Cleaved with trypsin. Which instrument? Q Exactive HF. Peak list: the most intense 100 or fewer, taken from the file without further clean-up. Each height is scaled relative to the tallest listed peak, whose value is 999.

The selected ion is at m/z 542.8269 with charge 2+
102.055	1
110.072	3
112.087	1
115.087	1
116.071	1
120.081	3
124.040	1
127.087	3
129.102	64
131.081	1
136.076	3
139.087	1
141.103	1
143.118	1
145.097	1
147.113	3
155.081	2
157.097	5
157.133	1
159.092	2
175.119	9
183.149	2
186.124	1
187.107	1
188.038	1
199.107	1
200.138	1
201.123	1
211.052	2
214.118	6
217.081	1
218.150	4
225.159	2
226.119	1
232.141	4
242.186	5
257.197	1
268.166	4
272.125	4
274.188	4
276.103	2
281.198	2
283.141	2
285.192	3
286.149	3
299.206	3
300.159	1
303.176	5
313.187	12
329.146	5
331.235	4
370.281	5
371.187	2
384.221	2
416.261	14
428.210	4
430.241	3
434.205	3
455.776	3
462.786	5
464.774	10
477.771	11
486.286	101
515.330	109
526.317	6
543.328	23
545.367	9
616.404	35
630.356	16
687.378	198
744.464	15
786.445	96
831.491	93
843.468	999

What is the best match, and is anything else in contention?
1. IKGVGDVLAGR - very high, 99%

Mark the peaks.
112.087 [R-NH3 immonium], 175.119 [y1], 186.124 [int(KG)], 214.118 [int(GVG)], 225.159 [b2-NH3], 232.141 [y2], 242.186 [b2], 272.125 [int(VGD)], 281.198 [b3-H2O], 285.192 [int(KGV)], 286.149 [y3-NH3], 299.206 [b3], 303.176 [y3], 329.146 [int(GVGD)], 416.261 [y4], 477.771 [y10-NH3 2+], 486.286 [y10 2+], 515.330 [y5], 630.356 [y6], 687.378 [y7], 786.445 [y8], 843.468 [y9]
Apparently also in the isolation window: VGPSQATLLAK (2+, m/z 542.82): 147.113 [y1], 157.097 [b2], 218.150 [y2], 331.235 [y3], 545.367 [y5], 616.404 [y6], 744.464 [y7], 831.491 [y8]